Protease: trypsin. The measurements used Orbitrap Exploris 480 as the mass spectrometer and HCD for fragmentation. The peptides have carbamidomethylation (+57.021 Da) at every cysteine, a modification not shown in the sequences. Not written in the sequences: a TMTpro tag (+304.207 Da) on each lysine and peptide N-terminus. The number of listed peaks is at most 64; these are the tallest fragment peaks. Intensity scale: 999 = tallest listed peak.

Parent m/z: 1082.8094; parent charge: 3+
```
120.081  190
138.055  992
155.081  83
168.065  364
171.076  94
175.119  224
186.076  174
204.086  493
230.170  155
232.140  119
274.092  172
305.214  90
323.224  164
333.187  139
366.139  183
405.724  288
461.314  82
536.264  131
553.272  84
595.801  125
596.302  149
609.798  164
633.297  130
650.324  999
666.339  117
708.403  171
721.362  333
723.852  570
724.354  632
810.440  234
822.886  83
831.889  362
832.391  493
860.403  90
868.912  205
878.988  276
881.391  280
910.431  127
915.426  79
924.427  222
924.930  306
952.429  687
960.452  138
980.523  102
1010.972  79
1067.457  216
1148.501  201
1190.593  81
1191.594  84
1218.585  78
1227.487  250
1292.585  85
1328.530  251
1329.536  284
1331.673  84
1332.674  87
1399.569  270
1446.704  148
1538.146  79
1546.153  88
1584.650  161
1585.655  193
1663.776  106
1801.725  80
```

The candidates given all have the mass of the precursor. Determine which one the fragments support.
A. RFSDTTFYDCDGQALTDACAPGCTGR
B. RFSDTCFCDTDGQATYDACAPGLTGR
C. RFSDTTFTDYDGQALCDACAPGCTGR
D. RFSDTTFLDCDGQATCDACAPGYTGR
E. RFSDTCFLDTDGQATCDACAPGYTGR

Answer: E
Matched b and y ion counts: 6 for A, 9 for B, 6 for C, 19 for D and 26 for E.

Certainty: 0.99
Interpreted peaks: 120.081 (Imm-F); 155.081 (PG internal); 175.119 (y1); 232.140 (y2); 305.214 (cleaved tag); 333.187 (y3); 405.724 (b4++); 461.314 (b1); 536.264 (b6++); 553.272 (y5); 609.798 (b7++); 633.297 (y6-NH3); 650.324 (y6); 666.339 (b8++); 721.362 (y7); 723.852 (b9++); 724.354 (b9++ isotope); 810.440 (b4); 822.886 (b11-H2O++); 831.889 (b11++); 832.391 (b11++ isotope); 860.403 (b12++); 881.391 (y8); 915.426 (b13-H2O++); 924.427 (b13++); 924.930 (b13++ isotope); 952.429 (y9); 1067.457 (y10); 1190.593 (a7); 1191.594 (a7 isotope); 1218.585 (b7); 1227.487 (y11); 1328.530 (y12); 1329.536 (y12 isotope); 1331.673 (b8); 1332.674 (b8 isotope); 1399.569 (y13); 1446.704 (b9); 1584.650 (y15); 1585.655 (y15 isotope)